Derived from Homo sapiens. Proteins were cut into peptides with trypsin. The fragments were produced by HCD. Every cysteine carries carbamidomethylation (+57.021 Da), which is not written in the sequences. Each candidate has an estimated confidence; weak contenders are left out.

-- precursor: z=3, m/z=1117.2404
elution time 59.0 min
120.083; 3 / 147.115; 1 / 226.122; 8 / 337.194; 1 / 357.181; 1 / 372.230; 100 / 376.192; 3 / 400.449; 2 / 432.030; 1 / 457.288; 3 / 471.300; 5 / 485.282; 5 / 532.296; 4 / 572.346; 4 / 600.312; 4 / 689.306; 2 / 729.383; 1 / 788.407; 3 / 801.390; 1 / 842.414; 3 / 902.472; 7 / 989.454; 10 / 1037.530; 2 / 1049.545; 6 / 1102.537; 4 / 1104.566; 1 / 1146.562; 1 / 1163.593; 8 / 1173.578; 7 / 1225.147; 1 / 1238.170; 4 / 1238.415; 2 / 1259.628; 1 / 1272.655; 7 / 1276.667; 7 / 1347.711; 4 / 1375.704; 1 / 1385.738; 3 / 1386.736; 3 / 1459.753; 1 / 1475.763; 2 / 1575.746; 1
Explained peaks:
* 120.083 = immonium F
* 147.115 = y1
* 226.122 = internal PQ
* 357.181 = internal LDQ
* 372.230 = y3
* 376.192 = internal FLD
* 471.300 = y4
* 485.282 = b4-NH3
* 572.346 = y5
* 600.312 = b5-NH3
* 729.383 = y13-H2O^2+
* 842.414 = b7-NH3
* 902.472 = y8
* 1049.545 = y9
* 1146.562 = y10-NH3
* 1163.593 = y10
* 1259.628 = y11-NH3
* 1276.667 = y11
* 1347.711 = y12
* 1475.763 = y13
Possible peptides:
* QIFLDQNMLAVIDELMQALNFNSETVPQK (0.90)
Precursor mass error: +7.7 ppm | Explained intensity: 73% | Protein: Interleukin-12 subunit alpha (IL12A, P29459) | Position in protein: 152-180 | Observed mass: 3348.699 Da | Order not shown by the fragments: Q1-M16, N22-E24, P27-Q28